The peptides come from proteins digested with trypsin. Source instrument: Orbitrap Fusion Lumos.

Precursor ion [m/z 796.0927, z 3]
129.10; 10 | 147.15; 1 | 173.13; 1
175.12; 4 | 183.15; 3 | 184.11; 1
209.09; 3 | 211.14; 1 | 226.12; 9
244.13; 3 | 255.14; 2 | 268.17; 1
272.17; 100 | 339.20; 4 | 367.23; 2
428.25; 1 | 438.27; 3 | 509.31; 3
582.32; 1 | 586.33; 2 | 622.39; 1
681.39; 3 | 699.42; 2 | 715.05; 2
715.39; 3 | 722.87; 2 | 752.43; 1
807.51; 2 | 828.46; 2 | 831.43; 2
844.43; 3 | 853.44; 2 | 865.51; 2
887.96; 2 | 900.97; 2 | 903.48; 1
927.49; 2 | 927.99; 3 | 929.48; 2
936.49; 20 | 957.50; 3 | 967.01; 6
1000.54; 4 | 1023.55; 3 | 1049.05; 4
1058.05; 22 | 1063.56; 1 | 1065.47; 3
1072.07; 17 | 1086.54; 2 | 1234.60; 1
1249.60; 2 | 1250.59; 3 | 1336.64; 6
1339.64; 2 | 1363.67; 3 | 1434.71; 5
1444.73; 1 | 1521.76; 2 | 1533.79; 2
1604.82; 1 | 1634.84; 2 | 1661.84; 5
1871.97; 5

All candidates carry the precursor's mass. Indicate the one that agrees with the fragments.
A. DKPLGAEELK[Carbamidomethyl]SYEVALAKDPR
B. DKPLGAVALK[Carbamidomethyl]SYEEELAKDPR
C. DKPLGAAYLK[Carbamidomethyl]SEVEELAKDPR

Answer: B (DKPLGAVALK[Carbamidomethyl]SYEEELAKDPR). Matches (b and y ions) = 15 for A, 27 for B and 18 for C.

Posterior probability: 90%
Fragment assignments: 175.12 = y1 | 272.17 = y2 | 586.33 = y5 | 699.42 = y6 | 828.46 = y7 | 957.50 = y8 | 1086.54 = y9 | 1249.60 = y10 | 1336.64 = y11 | 1521.76 = y12 | 1634.84 = y13 | 853.44 = y14^2 | 967.01 = y17^2 | 1023.55 = y18^2 | 1072.07 = y19^2 | 715.05 = y19^3 | 244.13 = b2 | 582.32 = b6 | 681.39 = b7 | 752.43 = b8 | 865.51 = b9 | 715.39 = b13^2 | 844.43 = b15^2 | 900.97 = b16^2 | 1871.97 = b17 | 936.49 = b17^2 | 1000.54 = b18^2 | 1058.05 = b19^2 | 255.14 = y2-NH3 | 1063.56 = y19-NH3^2 | 226.12 = b2-H2O | 927.49 = b17-H2O^2 | 1049.05 = b19-H2O^2 | 183.15 = int(PL-CO) | 211.14 = int(PL) | 268.17 = int(PLG) | 339.20 = int(PLGA) | 428.25 = int(LAKD) | 438.27 = int(PLGAV) | 509.31 = int(PLGAVA) | 927.99 = b17-H2O^2 isotope